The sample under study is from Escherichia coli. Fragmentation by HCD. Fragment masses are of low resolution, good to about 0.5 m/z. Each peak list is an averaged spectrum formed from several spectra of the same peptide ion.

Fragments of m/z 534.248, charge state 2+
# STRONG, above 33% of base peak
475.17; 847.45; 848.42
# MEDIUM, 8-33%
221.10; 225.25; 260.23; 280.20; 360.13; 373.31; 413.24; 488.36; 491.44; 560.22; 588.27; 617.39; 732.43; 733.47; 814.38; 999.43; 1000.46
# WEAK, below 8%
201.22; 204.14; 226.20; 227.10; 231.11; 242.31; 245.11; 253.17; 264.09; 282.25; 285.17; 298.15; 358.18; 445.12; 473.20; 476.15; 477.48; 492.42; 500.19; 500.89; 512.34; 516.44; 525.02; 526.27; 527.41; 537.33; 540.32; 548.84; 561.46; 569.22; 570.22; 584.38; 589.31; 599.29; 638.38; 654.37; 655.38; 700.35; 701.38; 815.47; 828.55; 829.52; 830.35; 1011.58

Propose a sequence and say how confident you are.
GYDDEDILK
Estimated confidence: 0.99

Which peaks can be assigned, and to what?
b2	221.10
y2-H2O	242.31
y2	260.23
y3	373.31
y4	488.36
y5-H2O	599.29
y5	617.39
y6	732.43
y6 M+1	733.47
y7-H2O	829.52
y7	847.45
y7 M+1	848.42

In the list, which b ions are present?
b2.